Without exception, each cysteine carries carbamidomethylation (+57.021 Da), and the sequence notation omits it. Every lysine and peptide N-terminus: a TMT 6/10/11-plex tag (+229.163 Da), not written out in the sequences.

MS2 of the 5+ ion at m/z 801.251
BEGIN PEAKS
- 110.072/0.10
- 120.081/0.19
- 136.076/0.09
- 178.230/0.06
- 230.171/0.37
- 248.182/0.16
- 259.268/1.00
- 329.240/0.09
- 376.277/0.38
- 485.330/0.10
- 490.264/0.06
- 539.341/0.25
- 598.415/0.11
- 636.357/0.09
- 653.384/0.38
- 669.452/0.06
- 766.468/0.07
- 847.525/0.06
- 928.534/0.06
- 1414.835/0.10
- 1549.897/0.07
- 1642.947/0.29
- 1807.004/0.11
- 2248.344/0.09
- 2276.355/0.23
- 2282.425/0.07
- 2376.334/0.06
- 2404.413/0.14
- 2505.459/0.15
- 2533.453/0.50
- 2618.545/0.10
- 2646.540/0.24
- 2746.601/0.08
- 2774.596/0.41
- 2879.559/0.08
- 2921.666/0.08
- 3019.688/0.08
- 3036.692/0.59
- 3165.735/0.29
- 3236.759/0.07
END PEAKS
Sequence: VVGIAGSDEKIDYLKQELQFDEAINYK, 99%
Calculated mass: 4001.2173 Da | Source protein: Putative NADP-dependent oxidoreductase YfmJ (yfmJ, O34812) | Species: Bacillus subtilis | Observed mass: 4001.219 Da | Residues whose order the peaks leave open: V2-G3, G6-D8, E9-K10, I11-D12, Y13-K15
Peaks accounted for: 120.081 (immonium F); 136.076 (immonium Y); 230.171 (cleaved tag); 329.240 (b1); 376.277 (y1); 485.330 (b3); 539.341 (y2); 598.415 (b4); 636.357 (y3-NH3); 653.384 (y3); 669.452 (b5); 766.468 (y4); 928.534 (b8); 1414.835 (b10); 1642.947 (b12); 2276.355 (b15); 2404.413 (b16); 2505.459 (a17); 2533.453 (b17); 2618.545 (a18); 2646.540 (b18); 2746.601 (a19); 2774.596 (b19); 2921.666 (b20); 3019.688 (b21-NH3); 3036.692 (b21); 3165.735 (b22); 3236.759 (b23)

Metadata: The biological source of the sample is Bacillus subtilis PY79. The sample: strain: PY79; material: mature spores; extract: high pH reversed-phase peptide fraction; fraction: 6. Proteolysis: trypsin. The measurements were made on Orbitrap Fusion.